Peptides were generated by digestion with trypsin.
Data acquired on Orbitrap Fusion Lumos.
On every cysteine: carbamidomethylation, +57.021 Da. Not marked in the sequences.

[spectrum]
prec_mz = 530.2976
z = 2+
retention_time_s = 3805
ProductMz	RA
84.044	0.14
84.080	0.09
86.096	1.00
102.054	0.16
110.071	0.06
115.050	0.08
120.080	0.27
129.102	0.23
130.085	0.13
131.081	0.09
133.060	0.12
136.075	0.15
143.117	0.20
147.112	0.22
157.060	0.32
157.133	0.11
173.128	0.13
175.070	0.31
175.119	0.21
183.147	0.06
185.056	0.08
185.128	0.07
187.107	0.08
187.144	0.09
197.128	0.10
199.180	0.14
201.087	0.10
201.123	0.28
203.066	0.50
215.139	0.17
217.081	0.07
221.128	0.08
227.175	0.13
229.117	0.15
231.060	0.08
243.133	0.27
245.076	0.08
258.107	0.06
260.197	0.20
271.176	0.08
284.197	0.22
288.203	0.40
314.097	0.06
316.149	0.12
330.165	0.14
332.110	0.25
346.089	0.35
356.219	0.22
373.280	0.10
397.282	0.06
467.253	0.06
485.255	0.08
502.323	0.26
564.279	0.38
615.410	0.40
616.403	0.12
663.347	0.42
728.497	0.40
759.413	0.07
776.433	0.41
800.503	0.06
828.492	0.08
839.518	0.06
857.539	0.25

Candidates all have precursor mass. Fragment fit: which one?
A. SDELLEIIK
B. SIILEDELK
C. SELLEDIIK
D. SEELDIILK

A
Matched ions (b and y): 9 for A, 3 for B, 5 for C and 4 for D.

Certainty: near certain, 99%
Identified fragments: 86.096 -> imm L/I, 203.066 -> b2, 615.410 -> y5, 728.497 -> y6, 175.070 -> a2, 502.323 -> y4, 332.110 -> b3, 857.539 -> y7, 129.102 -> y1-18, 147.112 -> y1, 356.219 -> internal ELL, 260.197 -> y2, 102.054 -> imm E, 84.044 -> imm E-18, 130.085 -> y1-17, 373.280 -> y3, 84.080 -> imm K-17, 185.056 -> b2-18, 839.518 -> y7-18, 314.097 -> b3-18